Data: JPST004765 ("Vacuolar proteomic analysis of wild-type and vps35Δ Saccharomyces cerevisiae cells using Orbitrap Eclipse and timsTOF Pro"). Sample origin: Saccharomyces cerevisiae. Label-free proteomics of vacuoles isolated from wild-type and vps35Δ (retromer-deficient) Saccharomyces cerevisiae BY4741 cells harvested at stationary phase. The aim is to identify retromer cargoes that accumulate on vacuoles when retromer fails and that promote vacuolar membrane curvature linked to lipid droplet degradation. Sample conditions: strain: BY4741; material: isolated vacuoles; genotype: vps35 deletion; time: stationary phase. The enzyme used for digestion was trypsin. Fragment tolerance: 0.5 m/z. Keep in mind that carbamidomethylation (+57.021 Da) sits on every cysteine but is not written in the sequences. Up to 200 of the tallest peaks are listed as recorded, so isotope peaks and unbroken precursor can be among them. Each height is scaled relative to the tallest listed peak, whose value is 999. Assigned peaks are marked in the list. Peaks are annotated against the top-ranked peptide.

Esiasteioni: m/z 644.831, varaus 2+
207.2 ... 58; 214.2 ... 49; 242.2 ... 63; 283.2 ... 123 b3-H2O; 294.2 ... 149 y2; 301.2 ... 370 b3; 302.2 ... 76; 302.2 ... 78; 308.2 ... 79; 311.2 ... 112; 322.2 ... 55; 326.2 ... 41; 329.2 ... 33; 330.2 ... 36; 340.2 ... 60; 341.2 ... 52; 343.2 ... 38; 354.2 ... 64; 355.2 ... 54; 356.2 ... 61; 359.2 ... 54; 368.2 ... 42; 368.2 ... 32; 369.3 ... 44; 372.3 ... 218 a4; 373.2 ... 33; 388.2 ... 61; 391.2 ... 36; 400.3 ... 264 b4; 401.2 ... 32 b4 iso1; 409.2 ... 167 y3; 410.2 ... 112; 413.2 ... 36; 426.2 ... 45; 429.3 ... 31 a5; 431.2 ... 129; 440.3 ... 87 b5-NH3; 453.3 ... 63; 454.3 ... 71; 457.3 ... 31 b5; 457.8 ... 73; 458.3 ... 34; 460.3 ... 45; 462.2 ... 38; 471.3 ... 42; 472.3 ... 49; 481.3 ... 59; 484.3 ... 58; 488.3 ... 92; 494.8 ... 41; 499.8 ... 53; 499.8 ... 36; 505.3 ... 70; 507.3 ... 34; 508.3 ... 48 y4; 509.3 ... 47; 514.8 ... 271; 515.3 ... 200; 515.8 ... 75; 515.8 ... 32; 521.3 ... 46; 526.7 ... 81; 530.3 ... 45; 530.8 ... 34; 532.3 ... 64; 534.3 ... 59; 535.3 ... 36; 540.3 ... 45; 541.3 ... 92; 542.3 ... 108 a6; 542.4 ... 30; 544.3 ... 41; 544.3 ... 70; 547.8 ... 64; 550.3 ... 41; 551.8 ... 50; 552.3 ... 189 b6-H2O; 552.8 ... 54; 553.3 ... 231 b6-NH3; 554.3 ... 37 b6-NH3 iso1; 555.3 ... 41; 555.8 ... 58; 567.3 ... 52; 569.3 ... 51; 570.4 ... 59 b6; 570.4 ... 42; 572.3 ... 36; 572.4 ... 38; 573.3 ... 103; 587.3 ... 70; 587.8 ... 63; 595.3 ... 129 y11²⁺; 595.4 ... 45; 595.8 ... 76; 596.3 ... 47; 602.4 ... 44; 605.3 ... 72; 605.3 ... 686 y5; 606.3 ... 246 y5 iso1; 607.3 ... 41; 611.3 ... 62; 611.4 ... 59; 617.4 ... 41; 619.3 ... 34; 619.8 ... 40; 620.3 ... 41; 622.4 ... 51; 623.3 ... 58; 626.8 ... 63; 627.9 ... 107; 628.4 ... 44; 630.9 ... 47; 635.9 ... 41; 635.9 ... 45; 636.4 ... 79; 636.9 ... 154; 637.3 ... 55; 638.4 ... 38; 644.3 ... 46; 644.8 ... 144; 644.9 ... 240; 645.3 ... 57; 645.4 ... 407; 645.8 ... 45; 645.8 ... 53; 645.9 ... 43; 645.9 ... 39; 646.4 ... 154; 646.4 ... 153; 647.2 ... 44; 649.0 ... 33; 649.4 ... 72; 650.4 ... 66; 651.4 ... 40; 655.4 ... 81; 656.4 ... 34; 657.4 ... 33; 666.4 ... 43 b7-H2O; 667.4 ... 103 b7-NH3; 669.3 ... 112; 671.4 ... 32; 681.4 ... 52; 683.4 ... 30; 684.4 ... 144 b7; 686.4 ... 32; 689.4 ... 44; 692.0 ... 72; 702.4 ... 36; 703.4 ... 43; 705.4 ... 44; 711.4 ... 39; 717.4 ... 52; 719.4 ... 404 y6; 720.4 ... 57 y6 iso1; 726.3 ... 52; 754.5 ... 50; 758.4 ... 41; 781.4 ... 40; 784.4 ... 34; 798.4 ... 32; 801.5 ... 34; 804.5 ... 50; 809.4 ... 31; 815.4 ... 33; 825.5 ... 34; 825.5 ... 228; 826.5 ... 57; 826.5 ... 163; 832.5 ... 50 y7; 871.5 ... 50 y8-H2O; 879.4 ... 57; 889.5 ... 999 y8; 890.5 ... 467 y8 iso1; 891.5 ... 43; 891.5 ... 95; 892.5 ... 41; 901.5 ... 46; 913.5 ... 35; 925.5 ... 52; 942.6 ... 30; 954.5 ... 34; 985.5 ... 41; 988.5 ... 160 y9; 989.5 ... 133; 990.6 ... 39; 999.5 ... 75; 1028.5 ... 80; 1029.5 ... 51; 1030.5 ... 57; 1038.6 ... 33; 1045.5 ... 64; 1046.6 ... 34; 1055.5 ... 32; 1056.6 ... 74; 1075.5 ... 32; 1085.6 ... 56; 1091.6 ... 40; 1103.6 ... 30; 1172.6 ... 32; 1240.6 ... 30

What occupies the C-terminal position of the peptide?
That is lysine (K).

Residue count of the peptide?
12 residues.

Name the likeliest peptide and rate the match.
VSNVGLNPVDM(ox)K
Match probability: 99%

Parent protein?
Protein AST1 (AST1, P35183), residues 83 to 94.

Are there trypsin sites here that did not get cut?
Zero missed sites.

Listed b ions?
b3, b4, b5, b6 and b7.

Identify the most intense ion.
m/z 889.5 is y8: the last 8 residues (GLNPVDMK), charge 1+.